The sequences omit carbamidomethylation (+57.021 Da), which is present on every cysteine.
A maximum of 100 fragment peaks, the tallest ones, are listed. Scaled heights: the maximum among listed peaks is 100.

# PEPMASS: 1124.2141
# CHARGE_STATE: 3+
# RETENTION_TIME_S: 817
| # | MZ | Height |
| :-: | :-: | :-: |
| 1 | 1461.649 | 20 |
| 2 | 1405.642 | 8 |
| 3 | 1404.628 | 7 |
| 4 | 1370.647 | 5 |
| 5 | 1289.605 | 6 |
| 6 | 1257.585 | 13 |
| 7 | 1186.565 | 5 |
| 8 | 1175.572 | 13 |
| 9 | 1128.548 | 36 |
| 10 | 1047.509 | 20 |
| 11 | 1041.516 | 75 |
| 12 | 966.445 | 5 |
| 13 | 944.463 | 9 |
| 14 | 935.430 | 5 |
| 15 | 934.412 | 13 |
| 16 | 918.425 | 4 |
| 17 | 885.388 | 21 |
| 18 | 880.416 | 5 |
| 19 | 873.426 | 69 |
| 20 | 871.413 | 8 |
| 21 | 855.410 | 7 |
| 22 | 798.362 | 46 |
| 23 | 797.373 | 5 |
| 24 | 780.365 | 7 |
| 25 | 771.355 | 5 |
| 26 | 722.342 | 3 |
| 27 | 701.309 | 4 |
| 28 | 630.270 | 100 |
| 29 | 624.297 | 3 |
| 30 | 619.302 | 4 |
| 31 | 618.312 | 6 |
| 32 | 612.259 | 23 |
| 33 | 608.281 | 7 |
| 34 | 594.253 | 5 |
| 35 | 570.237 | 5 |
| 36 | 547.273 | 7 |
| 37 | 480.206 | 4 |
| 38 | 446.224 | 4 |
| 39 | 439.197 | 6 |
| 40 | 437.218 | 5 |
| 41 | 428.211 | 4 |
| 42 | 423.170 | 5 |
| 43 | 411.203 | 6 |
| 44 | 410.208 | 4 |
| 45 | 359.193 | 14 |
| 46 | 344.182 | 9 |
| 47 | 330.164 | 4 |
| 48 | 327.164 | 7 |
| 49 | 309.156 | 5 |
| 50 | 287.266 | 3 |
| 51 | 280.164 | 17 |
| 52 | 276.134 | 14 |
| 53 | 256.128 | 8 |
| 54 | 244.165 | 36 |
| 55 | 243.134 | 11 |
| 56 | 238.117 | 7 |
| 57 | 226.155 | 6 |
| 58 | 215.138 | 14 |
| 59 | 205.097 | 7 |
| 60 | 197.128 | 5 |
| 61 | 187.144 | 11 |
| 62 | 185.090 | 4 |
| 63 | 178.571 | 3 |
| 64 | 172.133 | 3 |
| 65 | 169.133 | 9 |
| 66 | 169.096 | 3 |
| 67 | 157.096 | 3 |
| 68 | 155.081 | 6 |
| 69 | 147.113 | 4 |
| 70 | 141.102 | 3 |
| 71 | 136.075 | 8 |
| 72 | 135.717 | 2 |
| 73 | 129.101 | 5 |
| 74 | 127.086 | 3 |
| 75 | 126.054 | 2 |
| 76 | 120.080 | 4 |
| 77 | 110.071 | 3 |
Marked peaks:
* 147.113 = y1
* 244.165 = y2
* 359.193 = y3
* 446.224 = y4
* 547.273 = y5
* 618.312 = y6
* 873.426 = y9
* 437.218 = y9++
* 944.463 = y10
* 1041.516 = y11
* 1128.548 = y12
* 1257.585 = y13
* 205.097 = b2
* 276.134 = b3
* 439.197 = b4
* 570.237 = b5
* 797.373 = b7
* 934.412 = b8
* 1047.509 = b9
* 1175.572 = b10
* 1289.605 = b11
* 1404.628 = b12
* 1461.649 = b13
* 129.101 = y1-H2O
* 226.155 = y2-H2O
* 428.211 = y4-H2O
* 855.410 = y9-H2O
* 771.355 = b14-NH3++
* 871.413 = b16-NH3++
* 411.203 = a4
* 127.086 = GP-CO internal
* 141.102 = PA-CO internal
* 155.081 = GP internal
* 157.096 = SP-CO internal
* 169.096 = PA internal
* 169.133 = PV-CO internal
* 185.090 = SP internal
* 187.144 = TI-CO internal
* 197.128 = PV internal
* 215.138 = TI internal
* 238.117 = SPA-H2O internal
* 243.134 = IE internal
* 256.128 = SPA internal
* 327.164 = APGT internal
* 330.164 = LES internal
* 344.182 = TIE internal
* 423.170 = YMQ internal
* 110.071 = imm. H
* 120.080 = imm. F
* 136.075 = imm. Y
* 1405.642 = b12 isotope
Hits:
#1 FGAYMQVHIQNDGPVTIELESPAPGTATSDPK [99%]
Modifications: none; Formula: C148H228N38O50S; Theoretical neutral mass: 3369.6187 Da; Mass error: +0.5 ppm; Share of listed intensity explained: 66%; Backbone bonds with an ion: 22 of 31

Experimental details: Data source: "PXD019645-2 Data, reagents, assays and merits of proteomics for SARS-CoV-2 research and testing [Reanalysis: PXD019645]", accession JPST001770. Protein cleavage by trypsin. Source instrument: Orbitrap Fusion Lumos.